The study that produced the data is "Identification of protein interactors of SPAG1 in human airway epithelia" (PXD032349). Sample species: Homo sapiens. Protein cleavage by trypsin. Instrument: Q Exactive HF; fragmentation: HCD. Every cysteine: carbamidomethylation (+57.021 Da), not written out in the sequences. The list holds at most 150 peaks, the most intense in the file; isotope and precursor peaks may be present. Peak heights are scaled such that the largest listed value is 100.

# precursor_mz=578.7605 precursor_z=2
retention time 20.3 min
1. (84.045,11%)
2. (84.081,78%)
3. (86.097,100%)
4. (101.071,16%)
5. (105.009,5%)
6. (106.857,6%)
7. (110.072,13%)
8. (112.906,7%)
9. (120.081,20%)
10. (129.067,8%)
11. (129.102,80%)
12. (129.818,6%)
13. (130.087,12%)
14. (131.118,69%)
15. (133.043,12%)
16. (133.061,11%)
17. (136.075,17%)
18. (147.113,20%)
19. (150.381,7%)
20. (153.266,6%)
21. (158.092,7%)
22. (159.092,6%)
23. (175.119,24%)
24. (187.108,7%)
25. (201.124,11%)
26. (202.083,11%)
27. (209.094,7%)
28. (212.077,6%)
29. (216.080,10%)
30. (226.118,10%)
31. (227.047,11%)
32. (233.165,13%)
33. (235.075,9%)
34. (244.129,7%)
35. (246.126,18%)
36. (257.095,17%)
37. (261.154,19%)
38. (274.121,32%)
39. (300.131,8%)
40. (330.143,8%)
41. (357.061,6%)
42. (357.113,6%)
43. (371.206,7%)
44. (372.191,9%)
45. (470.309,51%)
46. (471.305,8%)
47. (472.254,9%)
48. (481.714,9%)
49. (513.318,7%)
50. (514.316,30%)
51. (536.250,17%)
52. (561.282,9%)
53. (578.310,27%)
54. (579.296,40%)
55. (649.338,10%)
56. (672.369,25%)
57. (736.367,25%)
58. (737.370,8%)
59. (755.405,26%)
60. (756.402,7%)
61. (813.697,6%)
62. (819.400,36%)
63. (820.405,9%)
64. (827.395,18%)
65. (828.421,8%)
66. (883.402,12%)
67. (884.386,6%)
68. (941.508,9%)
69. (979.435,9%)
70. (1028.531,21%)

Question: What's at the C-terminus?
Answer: Residue: lysine (K).

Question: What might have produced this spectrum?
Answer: LCM(+15.99)SLM(+15.99)QNK
How sure: confident, 99%

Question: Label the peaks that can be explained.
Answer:
84.045 → imm. Q-NH3
84.081 → imm. K-NH3
86.097 → imm. L/I
101.071 → imm. Q
129.102 → y1-H2O
130.087 → y1-NH3
133.043 → imm. C(cam)
147.113 → y1
244.129 → y2-NH3
246.126 → a2
261.154 → y2
274.121 → b2
371.206 → y3-H2O
372.191 → y3-NH3
472.254 → y4-CH4SO
536.250 → y4
649.338 → y5
672.369 → y6-CH4SO
736.367 → y6
737.370 → y6 isotope
819.400 → y7-CH4SO
820.405 → y7-CH4SO isotope
883.402 → y7
979.435 → y8-CH4SO